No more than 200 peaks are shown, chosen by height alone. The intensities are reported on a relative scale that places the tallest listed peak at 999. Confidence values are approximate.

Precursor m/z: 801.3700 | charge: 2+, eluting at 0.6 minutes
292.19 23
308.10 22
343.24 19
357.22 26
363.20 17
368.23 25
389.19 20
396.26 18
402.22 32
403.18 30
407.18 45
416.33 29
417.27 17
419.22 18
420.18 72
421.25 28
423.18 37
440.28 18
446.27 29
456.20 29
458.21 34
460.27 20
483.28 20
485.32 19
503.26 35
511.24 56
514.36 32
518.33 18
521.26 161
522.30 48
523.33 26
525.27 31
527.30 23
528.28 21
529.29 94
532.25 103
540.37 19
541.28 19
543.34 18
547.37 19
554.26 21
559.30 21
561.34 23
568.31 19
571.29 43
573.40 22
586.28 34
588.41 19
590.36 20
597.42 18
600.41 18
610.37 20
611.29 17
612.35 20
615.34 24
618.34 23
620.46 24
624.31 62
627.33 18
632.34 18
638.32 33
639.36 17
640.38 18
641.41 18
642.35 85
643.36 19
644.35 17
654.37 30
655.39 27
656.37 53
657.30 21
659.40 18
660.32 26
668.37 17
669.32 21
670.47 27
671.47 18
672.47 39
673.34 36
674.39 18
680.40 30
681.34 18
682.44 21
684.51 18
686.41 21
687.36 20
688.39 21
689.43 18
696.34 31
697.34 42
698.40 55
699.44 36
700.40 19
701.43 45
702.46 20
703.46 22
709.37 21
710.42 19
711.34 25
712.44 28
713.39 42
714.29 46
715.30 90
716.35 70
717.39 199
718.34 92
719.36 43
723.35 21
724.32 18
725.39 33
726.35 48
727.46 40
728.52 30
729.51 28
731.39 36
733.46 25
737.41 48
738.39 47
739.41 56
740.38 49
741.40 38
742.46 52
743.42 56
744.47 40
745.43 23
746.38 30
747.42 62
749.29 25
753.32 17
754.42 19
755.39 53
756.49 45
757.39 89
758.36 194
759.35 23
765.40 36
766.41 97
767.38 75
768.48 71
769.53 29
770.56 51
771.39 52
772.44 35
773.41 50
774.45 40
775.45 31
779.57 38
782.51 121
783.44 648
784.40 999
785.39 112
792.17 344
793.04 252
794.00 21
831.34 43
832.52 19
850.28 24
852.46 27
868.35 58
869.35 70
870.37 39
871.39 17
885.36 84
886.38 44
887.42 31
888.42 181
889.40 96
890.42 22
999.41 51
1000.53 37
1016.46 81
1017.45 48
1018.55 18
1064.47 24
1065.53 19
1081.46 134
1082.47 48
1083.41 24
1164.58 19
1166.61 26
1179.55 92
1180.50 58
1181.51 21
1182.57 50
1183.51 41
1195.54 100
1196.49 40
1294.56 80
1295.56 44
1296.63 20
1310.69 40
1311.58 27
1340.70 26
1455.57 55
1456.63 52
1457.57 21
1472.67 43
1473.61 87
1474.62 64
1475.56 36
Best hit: unassigned
Precursor neutral mass: 1600.725 Da

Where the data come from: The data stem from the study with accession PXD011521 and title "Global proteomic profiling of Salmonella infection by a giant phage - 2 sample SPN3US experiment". Proteins were proteolysed with trypsin. Instrument for these spectra: LTQ Orbitrap Velos. Fragments were measured at unit resolution, so match them within 0.5 m/z.